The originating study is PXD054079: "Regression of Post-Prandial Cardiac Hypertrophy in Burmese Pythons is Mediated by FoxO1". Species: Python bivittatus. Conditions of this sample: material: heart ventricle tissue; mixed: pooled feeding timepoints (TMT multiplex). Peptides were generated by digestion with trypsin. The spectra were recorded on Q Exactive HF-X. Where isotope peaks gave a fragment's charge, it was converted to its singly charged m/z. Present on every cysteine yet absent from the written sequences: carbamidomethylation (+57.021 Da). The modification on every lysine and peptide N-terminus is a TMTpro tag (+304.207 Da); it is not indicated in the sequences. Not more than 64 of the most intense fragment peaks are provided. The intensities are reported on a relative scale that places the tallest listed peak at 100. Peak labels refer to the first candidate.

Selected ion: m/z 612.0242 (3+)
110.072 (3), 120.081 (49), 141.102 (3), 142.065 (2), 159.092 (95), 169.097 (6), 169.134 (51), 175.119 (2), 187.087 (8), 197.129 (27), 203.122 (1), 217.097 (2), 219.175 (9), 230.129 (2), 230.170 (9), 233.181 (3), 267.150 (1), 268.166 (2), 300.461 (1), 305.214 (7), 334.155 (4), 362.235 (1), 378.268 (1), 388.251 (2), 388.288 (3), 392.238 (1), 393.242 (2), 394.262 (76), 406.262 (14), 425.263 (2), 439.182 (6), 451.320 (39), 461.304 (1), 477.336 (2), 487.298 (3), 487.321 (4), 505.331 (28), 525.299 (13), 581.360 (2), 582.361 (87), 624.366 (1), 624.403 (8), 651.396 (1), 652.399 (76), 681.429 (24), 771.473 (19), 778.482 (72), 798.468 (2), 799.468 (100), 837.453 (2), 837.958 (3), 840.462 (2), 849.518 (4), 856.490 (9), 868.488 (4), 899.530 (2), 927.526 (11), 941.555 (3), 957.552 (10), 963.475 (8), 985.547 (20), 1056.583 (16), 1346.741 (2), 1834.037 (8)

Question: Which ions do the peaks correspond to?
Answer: 451.32 -> y1 +K, 582.36 -> y2 +M, 681.43 -> y3 +V, 778.48 -> y4 +P, 849.52 -> y5 +A, 425.26 -> y5^2+, 406.26 -> b1 +T, 505.33 -> b2 +V, 652.40 -> b3 +F, 799.47 -> b4 +F, 985.55 -> b5 +W, 1056.58 -> b6 +A, 487.32 -> b2-H2O, 378.27 -> a1, 477.34 -> a2, 624.40 -> a3, 771.47 -> a4, 957.55 -> a5, 141.10 -> internal AP-CO, 169.10 -> internal AP, 169.13 -> internal PV-CO, 197.13 -> internal PV, 268.17 -> internal APV, 334.16 -> internal FW, 120.08 -> imm F, 159.09 -> imm W, 305.21 -> whole tag

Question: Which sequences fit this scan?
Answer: TVFFWAPVMK (confidence 0.99)

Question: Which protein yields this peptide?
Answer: Mitochondrial pyruvate carrier (MPC2, A0A9F2R2T0), residues 39 to 48.

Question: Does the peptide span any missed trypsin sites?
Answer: No.

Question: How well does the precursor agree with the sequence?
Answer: The m/z should be 612.0242 in theory, so the error is 0.0 ppm.